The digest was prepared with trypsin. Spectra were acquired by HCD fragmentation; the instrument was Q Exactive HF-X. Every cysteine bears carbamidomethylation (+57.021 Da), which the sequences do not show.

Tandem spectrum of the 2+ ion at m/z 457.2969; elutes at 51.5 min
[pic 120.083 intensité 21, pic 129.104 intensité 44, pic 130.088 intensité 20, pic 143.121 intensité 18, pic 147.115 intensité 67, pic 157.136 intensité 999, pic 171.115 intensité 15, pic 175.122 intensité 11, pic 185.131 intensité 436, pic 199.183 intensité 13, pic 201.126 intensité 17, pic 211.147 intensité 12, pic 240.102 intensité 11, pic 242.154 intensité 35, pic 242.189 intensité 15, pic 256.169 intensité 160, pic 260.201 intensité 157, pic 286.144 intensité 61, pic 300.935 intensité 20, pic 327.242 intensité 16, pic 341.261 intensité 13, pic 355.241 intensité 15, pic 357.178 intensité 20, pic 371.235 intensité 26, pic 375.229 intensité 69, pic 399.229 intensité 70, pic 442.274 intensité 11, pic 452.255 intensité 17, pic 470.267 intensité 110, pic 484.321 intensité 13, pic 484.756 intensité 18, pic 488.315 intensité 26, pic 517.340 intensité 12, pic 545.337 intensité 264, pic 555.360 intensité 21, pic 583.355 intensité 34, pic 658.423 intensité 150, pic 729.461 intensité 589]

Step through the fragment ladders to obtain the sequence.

With a charge of 2+, the precursor at m/z 457.2969 amounts to 912.579 Da as a neutral molecule.

The y-ion series, read from the C-terminus, with a start of 19.018 (water plus a proton):
y1 147.115: +128.097 = K
y2 260.201: +113.086 = L/I
y3 375.229: +115.028 = D
y4 488.315: +113.086 = L/I
y5 545.337: +57.022 = G
y6 658.423: +113.086 = L/I
y7 729.461: +71.038 = A
Intact peptide (MH+) less the final y ion: 184.13 = a gap that could be A + L/I

For the b series, read from the N-terminus and start from a proton (1.007):
b2 185.131: +184.124 = a gap that could be A + L/I
b3 256.169: +71.038 = A

So far the sequence reads [184.124 Da]ALGLDLK, with masses in place of the unread parts. L is written for L/I.

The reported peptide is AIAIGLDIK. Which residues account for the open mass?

The gap of 184.124 is AI, calculated 184.121.
Whole peptide: calculated 912.564 Da, measured 912.579.

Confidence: 0.99
Ions assigned:
mz,ion
147.115,y1
260.201,y2
375.229,y3
488.315,y4
545.337,y5
658.423,y6
729.461,y7
185.131,b2
256.169,b3
129.104,y1-H2O
130.088,y1-NH3
242.189,y2-H2O
157.136,a2
143.121,int(IG-CO)
171.115,int(IG)
242.154,int(AIG)
286.144,int(GLD)
355.241,int(IAIG)
399.229,int(IGLD)